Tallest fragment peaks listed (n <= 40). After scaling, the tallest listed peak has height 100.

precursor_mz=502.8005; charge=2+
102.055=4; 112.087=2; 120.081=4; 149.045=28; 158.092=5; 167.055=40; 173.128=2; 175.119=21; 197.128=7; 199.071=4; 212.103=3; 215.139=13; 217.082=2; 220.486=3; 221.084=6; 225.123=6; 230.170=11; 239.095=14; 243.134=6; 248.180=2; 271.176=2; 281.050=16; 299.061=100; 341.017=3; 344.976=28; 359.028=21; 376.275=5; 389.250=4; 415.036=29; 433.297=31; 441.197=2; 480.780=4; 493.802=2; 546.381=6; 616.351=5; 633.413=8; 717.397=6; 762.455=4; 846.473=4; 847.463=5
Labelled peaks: [(175.119, "y1"), (230.170, "intact tag"), (717.397, "b5"), (616.351, "b4"), (158.092, "y1-NH3"), (102.055, "Imm-E"), (389.250, "y3"), (493.802, "prec-H2O++"), (271.176, "y2-NH3"), (112.087, "Imm-R-NH3")]
Sequence: (tmt)-SLGETIR (90%)
Source protein: ABC transporter ATP-binding protein (DQK91_11300, A0A6P1ZG60); Position in protein: 233-239; Stretches of unproven order: S1-E4

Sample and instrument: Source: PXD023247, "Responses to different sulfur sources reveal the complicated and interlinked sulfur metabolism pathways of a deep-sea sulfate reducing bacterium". Organism of origin: Oceanidesulfovibrio marinus. enzyme=trypsin. Instrument and fragmentation method: Q Exactive Plus, HCD.